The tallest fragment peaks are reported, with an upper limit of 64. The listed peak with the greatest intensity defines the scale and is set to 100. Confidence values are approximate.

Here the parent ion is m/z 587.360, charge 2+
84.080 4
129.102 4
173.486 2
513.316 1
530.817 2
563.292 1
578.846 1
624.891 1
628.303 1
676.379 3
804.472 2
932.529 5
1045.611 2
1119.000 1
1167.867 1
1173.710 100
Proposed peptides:
1. KLQKYQPRI, very likely
Calculated mass: 1172.7030 Da
Share of listed intensity explained: 90%
Cleavages seen: 5 of 8
Species: Homo sapiens
Neutral mass: 1172.705 Da
Order taken from the database: Q6-I9
What each peak is:
84.080 4 imm(K-NH3)
129.102 4 unknown
173.486 2 unknown
513.316 1 y4
530.817 2 unknown
563.292 1 unknown
578.846 1 precursor-NH3^2
624.891 1 unknown
628.303 1 unknown
676.379 3 y5
804.472 2 y6
932.529 5 y7
1045.611 2 y8
1119.000 1 unknown
1167.867 1 unknown
1173.710 100 precursor

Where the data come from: The analysed material came from Homo sapiens. The spectra come from peptides that were not subjected to protease digestion. MS/MS acquired on Orbitrap Fusion.